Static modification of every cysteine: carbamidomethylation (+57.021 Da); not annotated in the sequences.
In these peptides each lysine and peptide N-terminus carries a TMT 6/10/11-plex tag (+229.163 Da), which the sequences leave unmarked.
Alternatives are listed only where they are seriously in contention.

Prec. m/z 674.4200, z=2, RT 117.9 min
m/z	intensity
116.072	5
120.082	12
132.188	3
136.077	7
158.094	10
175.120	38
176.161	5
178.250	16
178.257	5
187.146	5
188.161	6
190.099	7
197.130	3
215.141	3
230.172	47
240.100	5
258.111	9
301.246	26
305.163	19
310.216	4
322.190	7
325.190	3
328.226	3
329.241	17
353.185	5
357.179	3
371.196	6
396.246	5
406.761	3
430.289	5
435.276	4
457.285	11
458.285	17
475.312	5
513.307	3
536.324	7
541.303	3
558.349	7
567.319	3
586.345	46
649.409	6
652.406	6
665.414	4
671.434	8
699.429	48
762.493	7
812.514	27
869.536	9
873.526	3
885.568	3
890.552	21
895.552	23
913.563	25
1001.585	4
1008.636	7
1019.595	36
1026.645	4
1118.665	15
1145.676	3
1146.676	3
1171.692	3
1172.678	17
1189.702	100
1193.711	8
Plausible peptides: {"VEQILTIFR": 0.99}
Modified residues: only the fixed ones; Elemental formula: C60[13C]4H107N14[15N]O16; Calculated mass: 1346.8125 Da; Error: +9.6 ppm; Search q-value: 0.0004; Taxon: Desulfitobacterium hafniense
Fragment ions: 120.082 immonium F, 158.094 y1-NH3, 175.120 y1, 187.146 int(LT-CO), 197.130 int(LT-H2O), 215.141 int(LT), 230.172 intact tag, 240.100 int(EQ-H2O), 258.111 int(EQ), 301.246 a1, 305.163 y2-NH3, 310.216 int(ILT-H2O), 322.190 y2, 328.226 int(ILT), 329.241 b1, 353.185 int(EQI-H2O), 371.196 int(EQI), 430.289 a2, 435.276 y3, 458.285 b2, 536.324 y4, 558.349 a3, 586.345 b3, 649.409 y5, 665.414 prec-H2O++, 671.434 a4, 699.429 b4, 762.493 y6, 812.514 b5, 873.526 y7-NH3, 885.568 a6, 890.552 y7, 895.552 b6-H2O, 913.563 b6, 1001.585 y8-H2O, 1008.636 b7-H2O, 1019.595 y8, 1026.645 b7

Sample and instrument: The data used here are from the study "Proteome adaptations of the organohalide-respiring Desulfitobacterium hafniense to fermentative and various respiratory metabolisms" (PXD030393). The biological material was derived from Desulfitobacterium hafniense DCB-2. Enzyme used for proteolysis: trypsin. Instrument = Orbitrap Fusion Lumos; fragmentation = HCD.